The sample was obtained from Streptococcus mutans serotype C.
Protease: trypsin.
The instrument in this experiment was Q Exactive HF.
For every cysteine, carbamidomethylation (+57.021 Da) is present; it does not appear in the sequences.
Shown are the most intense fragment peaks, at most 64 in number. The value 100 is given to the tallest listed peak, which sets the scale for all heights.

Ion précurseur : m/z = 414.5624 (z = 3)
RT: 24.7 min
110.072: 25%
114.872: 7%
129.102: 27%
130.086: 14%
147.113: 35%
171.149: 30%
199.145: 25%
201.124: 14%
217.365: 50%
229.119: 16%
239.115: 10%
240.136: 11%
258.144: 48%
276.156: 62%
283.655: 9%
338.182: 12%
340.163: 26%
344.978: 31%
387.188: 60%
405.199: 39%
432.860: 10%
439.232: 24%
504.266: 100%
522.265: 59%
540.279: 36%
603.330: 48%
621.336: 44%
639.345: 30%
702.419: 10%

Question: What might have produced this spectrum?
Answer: TTHVTVVVEEK (confident)

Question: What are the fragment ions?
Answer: 147.113 -> y1, 276.156 -> y2, 405.199 -> y3, 504.266 -> y4, 603.330 -> y5, 340.163 -> b3, 439.232 -> b4, 540.279 -> b5, 639.345 -> b6, 129.102 -> y1-H2O, 130.086 -> y1-NH3, 258.144 -> y2-H2O, 387.188 -> y3-H2O, 522.265 -> b5-H2O, 621.336 -> b6-H2O, 171.149 -> VV-CO internal, 199.145 -> VV internal, 201.124 -> VT internal, 229.119 -> VE internal, 239.115 -> TH internal, 338.182 -> THV internal, 110.072 -> Imm-H

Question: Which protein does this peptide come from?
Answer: Large ribosomal subunit protein uL22 (rplV, Q8DS19), residues 104 to 114.

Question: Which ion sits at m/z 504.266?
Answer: The m/z 504.266 peak is y4, meaning the last 4 residues (VEEK), charge 1+.

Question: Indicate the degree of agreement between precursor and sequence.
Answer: The calculated m/z comes out at 414.5627, for an error of -0.8 ppm.